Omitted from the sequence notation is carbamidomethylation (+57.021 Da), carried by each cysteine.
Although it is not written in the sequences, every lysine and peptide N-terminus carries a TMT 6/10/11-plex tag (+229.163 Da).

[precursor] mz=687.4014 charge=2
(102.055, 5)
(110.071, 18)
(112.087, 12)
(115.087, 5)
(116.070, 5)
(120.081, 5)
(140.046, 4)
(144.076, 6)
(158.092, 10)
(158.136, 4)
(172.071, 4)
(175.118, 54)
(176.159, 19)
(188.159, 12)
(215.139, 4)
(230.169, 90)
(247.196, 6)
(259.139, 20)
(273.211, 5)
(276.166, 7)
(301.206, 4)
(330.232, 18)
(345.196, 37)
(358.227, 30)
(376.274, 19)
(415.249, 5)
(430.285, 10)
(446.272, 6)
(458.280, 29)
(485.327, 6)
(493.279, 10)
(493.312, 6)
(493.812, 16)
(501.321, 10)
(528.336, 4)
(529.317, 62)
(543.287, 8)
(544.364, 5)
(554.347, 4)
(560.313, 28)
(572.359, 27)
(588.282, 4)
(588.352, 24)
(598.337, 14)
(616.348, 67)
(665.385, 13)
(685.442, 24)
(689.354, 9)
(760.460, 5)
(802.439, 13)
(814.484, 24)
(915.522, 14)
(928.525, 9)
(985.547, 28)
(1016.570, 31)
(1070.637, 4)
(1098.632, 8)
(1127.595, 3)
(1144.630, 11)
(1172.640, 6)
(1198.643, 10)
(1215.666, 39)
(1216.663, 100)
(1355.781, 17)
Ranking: {"QTLLENGITR": "99%"}
Monoisotopic mass: 1372.7877 Da
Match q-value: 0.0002
Observed mass: 1372.788 Da
Order taken from the database: none
Labelled peaks:
  175.118 y1
  276.166 y2
  446.272 y4
  560.313 y5
  689.354 y6
  802.439 y7
  915.522 y8
  1016.570 y9
  358.227 b1
  572.359 b3
  685.442 b4
  814.484 b5
  928.525 b6
  985.547 b7
  1098.632 b8
  158.092 y1-NH3
  259.139 y2-NH3
  543.287 y5-NH3
  554.347 b3-H2O
  330.232 a1
  544.364 a3
  1070.637 a8
  102.055 immonium E
  112.087 immonium R-NH3
  230.169 cleaved tag

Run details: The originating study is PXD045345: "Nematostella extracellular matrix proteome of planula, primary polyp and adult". This sample is of Nematostella vectensis origin. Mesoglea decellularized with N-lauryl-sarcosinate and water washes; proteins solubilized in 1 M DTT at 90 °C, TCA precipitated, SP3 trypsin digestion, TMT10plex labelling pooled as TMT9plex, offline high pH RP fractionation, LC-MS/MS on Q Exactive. The sample: material: decellularized mesoglea (extracellular matrix). The peptides come from proteins digested with trypsin. For these measurements the instrument was Q Exactive.